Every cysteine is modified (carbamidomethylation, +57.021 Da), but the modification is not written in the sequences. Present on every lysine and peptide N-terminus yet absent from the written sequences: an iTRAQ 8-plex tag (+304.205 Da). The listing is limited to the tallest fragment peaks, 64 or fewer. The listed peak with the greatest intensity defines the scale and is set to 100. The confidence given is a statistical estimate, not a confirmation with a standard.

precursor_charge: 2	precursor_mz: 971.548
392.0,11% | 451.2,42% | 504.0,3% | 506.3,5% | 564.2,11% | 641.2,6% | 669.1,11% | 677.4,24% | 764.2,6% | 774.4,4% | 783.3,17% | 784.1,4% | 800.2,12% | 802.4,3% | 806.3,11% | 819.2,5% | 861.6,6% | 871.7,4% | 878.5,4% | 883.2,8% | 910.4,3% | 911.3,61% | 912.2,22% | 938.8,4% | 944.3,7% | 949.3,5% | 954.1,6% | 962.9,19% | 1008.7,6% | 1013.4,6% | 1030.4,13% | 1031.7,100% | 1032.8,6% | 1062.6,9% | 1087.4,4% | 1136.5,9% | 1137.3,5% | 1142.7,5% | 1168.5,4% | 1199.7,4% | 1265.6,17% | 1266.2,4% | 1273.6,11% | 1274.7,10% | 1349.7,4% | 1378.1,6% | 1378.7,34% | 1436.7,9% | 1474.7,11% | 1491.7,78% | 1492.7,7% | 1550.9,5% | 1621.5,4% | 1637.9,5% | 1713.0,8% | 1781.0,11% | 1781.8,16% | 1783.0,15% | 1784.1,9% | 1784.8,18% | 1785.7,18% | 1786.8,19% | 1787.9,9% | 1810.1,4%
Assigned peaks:
| m/z | ion |
|---|---|
| 451.2 | y1 +K |
| 564.2 | y2 +I |
| 677.4 | y3 +L |
| 806.3 | y4 +E |
| 1031.7 | y6 +PQ |
| 1273.6 | y8 +NQ |
| 1436.7 | y9 +Y |
| 392.0 | b1 +S |
| 506.3 | b2 +N |
| 669.1 | b3 +Y |
| 783.3 | b4 +N |
| 911.3 | b5 +Q |
| 1136.5 | b7 +PQ |
| 1265.6 | b8 +E |
| 1378.7 | b9 +L |
| 1491.7 | b10 +I |
| 1013.4 | y6-H2O |
| 1474.7 | b10-NH3 |
| 641.2 | a3 |
| 784.1 | b4 M+1 |
| 912.2 | b5 M+1 |
| 1032.8 | y6 M+1 |
| 1274.7 | y8 M+1 |
| 1492.7 | b10 M+1 |
Rank 1: SNYNQPQELIK (very high)
PTMs: only the fixed ones; Formula: C72[13C]14H140N22[15N]2O26; Calculated mass: 1941.0781 Da; Matched intensity: 63%; Bond coverage: 9 of 10; Protein match: ATP-dependent RNA helicase DBP2 (DBP2, P24783); Protein positions: 50-60; Taxon: Saccharomyces cerevisiae; Measured neutral mass: 1941.081 Da; Residues the ladder does not order: P6-Q7

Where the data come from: Origin (species): Saccharomyces cerevisiae. Digestion enzyme: trypsin. Fragmented by CID. Expect fragment mass errors of up to 0.5 m/z.